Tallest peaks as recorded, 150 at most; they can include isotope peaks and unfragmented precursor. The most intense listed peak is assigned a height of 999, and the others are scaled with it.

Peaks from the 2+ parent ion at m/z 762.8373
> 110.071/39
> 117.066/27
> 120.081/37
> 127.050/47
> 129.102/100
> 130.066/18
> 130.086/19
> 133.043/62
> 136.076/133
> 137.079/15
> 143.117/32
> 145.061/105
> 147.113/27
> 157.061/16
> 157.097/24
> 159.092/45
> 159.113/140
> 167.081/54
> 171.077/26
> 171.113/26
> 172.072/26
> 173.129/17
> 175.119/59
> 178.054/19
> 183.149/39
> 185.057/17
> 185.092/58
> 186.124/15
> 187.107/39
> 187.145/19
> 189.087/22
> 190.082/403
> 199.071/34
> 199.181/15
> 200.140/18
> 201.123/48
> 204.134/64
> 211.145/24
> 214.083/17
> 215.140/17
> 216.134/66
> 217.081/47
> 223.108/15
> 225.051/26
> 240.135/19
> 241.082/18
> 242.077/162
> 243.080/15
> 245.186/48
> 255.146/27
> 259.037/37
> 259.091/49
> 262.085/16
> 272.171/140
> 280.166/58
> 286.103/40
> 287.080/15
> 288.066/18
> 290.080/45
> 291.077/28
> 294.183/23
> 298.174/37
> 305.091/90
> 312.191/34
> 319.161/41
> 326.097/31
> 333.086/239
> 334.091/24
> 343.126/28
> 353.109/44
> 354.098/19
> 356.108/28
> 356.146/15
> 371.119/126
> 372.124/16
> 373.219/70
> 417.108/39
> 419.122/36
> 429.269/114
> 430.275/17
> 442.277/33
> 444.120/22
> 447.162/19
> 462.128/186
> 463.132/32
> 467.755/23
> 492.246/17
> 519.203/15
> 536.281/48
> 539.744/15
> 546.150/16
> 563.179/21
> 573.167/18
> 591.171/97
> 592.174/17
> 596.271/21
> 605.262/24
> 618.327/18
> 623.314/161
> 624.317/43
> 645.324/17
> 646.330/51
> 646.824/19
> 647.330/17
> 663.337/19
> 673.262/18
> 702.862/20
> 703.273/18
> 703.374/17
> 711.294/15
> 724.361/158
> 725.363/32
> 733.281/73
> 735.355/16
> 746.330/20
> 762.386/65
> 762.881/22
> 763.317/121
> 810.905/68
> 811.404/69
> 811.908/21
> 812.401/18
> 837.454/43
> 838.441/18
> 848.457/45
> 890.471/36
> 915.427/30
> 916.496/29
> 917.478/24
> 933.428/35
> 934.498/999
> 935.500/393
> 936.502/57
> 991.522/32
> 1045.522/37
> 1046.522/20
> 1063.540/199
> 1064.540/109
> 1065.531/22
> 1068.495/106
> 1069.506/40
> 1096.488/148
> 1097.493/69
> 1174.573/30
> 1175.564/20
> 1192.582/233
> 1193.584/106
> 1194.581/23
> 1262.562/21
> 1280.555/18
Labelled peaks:
175.119 y1
272.171 y2
373.219 y3
536.281 y4
623.314 y5
724.361 y6
934.498 y8
467.755 y8(2+)
1063.540 y9
1192.582 y10
333.086 b2
462.128 b3
591.171 b4
255.146 y2-NH3
916.496 y8-H2O
917.478 y8-NH3
1045.522 y9-H2O
1174.573 y10-H2O
444.120 b3-H2O
145.061 a1
305.091 a2
563.179 a4
171.077 internal TS-H2O
183.149 internal PL-CO
187.145 internal LT-CO
189.087 internal TS
211.145 internal PL
215.140 internal LT
241.082 internal EE-H2O
259.091 internal EE
262.085 internal C[Carbamidomethyl]E-CO
290.080 internal C[Carbamidomethyl]E
294.183 internal PLT-H2O
312.191 internal PLT
356.146 internal EEP
419.122 internal C[Carbamidomethyl]EE
663.337 internal PLTSYT
133.043 immonium C(cam)
136.076 immonium Y
137.079 immonium Y iso1
334.091 b2 iso1
463.132 b3 iso1
592.174 b4 iso1
624.317 y5 iso1
725.363 y6 iso1
935.500 y8 iso1
936.502 y8 iso2
1046.522 y9-H2O iso1
1064.540 y9 iso1
1193.584 y10 iso1
1194.581 y10 iso2
Peptide call: [Carbamidomethyl]-DC[Carbamidomethyl]EEPLTSYTPR (prob. 75%) or D[Carbamidomethyl]C[Carbamidomethyl]EEPLTSYTPR (prob. 15%)
Neutral mass: 1523.660 Da

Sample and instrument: Proteins were subjected to digestion with trypsin. Instrument and fragmentation method: Q Exactive, HCD.